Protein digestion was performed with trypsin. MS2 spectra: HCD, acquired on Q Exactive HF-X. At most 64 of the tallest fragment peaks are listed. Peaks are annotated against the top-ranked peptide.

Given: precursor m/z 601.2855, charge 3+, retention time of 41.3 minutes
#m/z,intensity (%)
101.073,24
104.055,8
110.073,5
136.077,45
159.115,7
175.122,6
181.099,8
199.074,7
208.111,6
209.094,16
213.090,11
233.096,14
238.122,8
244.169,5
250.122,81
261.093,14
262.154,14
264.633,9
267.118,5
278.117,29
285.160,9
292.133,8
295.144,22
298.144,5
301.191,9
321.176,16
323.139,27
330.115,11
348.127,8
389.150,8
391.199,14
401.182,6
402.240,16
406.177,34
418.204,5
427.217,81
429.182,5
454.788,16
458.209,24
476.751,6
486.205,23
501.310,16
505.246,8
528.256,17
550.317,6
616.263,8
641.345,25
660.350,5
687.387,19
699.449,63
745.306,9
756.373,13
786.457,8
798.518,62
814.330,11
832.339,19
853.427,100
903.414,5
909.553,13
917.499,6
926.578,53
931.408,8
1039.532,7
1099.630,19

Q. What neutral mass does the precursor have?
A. 1800.835 Da, found by subtracting 1.00728 from the m/z and multiplying the difference by 3.

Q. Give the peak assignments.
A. a(1) at 101.073; immonium M at 104.055; immonium H at 110.073; immonium Y at 136.077; y(1) at 175.122; b(2)-H2O at 208.111; b(2)-NH3 at 209.094; internal PD at 213.090; internal ME-CO at 233.096; internal ME at 261.093; y(2) at 262.154; y(4)^2+ at 264.633; internal GGY at 278.117; y(5)^2+ at 321.176; b(4)-NH3 at 323.139; internal MES-H2O at 330.115; internal MES at 348.127; y(3) at 391.199; y(7)^2+ at 427.217; y(8)^2+ at 476.751; b(5)-NH3 at 486.205; y(4) at 528.256; b(6)-H2O at 616.263; y(5) at 641.345; b(7)-H2O at 745.306; y(6) at 756.373; b(8)-H2O at 832.339; y(7) at 853.427; b(9)-H2O at 931.408; y(9) at 1039.532

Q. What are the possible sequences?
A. QPGGYMESVPDLHESR (prob. 0.99)
Likely also present: VGQMVGALAAER (2+), giving b(3) at 285.160; y(7) at 687.387; y(8) at 786.457; y(9) at 917.499